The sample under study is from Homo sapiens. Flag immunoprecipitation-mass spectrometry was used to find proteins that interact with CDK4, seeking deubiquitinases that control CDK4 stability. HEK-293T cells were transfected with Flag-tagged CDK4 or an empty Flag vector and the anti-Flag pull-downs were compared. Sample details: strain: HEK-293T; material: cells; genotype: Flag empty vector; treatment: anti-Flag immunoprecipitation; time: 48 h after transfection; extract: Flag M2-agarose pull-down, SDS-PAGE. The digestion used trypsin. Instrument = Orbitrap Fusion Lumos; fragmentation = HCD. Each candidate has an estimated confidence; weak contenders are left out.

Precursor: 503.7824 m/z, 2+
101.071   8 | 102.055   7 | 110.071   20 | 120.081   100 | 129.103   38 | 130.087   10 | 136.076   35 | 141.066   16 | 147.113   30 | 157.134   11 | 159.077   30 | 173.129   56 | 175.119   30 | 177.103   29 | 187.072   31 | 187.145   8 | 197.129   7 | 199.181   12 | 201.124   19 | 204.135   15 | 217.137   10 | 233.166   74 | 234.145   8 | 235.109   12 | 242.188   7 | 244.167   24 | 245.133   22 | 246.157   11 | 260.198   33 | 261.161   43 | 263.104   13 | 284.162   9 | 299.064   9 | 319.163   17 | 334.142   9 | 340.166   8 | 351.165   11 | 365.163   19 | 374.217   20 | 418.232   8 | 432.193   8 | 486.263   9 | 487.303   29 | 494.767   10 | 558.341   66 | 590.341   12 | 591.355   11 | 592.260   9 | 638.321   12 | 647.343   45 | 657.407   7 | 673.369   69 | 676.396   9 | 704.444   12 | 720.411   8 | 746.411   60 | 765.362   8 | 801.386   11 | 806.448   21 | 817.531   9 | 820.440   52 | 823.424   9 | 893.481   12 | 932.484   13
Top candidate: LFVGTAVDGK
Certainty: 99%
Other contenders: n/a
Modifications: none
Elemental formula: C46H75N11O14
Monoisotopic mass: 1005.5495 Da
Bonds covered: 7 of 9
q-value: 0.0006
Species: Homo sapiens
Ions assigned:
y1 +K: 147.113
y2 +G: 204.135
y3 +D: 319.163
y4 +V: 418.232
y7 +GTA: 647.343
y8 +V: 746.411
y9 +F: 893.481
b2 +LF: 261.161
y1-H2O: 129.103
y1-NH3: 130.087
a2: 233.166
imm(F): 120.081